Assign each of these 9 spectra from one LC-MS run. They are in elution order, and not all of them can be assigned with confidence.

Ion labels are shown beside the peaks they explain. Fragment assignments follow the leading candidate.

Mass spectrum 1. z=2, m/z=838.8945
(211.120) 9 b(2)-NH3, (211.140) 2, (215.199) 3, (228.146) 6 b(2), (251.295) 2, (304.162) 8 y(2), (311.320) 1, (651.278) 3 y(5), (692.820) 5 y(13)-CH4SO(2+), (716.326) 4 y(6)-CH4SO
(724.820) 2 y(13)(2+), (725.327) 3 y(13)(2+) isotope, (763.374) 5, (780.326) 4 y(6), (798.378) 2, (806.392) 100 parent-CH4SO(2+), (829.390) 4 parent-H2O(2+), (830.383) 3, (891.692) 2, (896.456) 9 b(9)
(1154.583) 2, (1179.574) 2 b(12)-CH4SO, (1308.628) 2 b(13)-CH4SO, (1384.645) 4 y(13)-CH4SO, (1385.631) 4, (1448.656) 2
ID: ARPGGK[+72.0211]AADEAM[+15.9949]EER via the M+1 peak, probability 40%

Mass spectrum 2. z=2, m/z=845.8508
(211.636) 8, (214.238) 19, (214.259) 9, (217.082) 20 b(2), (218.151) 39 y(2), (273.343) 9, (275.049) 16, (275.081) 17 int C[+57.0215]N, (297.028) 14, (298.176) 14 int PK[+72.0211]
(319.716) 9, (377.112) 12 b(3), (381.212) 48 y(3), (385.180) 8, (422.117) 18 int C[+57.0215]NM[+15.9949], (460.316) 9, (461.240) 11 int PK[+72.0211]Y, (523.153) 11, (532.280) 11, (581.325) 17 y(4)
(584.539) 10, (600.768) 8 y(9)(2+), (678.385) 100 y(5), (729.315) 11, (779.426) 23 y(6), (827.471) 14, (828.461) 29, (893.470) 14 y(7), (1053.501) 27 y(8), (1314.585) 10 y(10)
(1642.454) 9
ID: SEC[+57.0215]NM[+15.9949]C[+57.0215]NTPK[+72.0211]YAK, probability 75%

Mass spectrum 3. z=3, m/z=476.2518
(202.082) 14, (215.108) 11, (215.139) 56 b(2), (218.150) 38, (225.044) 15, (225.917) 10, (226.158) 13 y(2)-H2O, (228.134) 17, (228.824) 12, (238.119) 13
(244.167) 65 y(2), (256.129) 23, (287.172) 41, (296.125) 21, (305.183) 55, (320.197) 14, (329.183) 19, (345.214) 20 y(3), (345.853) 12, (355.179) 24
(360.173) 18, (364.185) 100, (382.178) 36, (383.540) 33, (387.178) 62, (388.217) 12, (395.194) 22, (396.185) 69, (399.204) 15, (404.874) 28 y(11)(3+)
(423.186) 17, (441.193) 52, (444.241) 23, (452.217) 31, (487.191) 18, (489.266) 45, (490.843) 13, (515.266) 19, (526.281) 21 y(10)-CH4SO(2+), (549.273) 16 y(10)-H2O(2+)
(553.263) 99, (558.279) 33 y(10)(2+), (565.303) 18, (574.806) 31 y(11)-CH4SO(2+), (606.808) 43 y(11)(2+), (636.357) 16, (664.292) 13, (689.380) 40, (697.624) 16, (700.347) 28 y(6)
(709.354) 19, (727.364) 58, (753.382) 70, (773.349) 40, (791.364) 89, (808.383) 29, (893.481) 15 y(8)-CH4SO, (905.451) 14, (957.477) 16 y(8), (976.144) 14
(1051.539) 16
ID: LTPSAGK[+72.0211]AM[+15.9949]HTPK, probability 40%

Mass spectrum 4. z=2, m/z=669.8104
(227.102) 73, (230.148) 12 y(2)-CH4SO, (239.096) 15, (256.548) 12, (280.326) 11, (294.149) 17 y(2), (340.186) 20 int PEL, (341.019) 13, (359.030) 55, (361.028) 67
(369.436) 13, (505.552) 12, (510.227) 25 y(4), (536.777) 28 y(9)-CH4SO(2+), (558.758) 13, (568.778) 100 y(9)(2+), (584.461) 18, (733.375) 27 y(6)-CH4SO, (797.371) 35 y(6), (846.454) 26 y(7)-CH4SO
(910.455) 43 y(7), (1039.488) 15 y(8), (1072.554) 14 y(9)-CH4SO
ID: SDPELSK[+72.0211]SEM[+15.9949]K, probability 85%
Formula: C54H91N13O24S
Monoisotopic mass: 1337.6021 Da

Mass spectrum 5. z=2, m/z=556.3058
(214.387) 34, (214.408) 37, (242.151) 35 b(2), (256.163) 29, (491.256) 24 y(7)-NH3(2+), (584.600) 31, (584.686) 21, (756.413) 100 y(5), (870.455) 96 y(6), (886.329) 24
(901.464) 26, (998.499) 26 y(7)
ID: IQNPK[+72.0211]FHR, probability 35%

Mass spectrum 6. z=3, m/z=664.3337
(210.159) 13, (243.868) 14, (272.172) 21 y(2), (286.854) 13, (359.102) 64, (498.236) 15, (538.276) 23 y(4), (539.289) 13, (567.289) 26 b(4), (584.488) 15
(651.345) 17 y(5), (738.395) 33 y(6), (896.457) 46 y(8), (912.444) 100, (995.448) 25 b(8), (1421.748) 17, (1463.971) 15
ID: K[+72.0211]THQPSDEVGTSIEHPR via the M+1 peak, probability 40%

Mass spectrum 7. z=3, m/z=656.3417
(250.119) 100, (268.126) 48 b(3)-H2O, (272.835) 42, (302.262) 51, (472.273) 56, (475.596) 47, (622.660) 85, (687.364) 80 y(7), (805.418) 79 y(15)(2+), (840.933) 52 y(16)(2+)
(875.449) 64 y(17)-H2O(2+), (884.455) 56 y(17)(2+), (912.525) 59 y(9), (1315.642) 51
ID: TPSAGK[+72.0211]AMHTPKPAVSGEK via the M+1 peak, probability 35%

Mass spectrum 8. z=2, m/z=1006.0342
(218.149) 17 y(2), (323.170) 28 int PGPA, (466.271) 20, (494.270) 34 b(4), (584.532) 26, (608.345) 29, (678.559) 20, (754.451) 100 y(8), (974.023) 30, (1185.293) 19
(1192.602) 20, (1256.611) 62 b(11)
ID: K[+72.0211]GVHC[+57.0215]VM[+15.9949]SLGVPGPATLAK via the M+1 peak, probability 40%

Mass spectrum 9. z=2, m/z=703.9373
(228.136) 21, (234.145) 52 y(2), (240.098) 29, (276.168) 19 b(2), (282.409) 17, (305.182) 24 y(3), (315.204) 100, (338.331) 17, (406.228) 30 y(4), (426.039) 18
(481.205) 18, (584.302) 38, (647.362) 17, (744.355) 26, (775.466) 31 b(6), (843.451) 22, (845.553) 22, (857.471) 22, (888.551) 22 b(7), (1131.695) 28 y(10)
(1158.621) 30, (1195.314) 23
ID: KFSK[+72.0211]LVLLTASK, probability 70%

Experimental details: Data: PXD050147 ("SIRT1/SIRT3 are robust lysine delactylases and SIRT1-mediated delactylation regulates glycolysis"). Taxonomy: Homo sapiens. Protease: trypsin. Note that the data were acquired on Q Exactive HF with HCD fragmentation.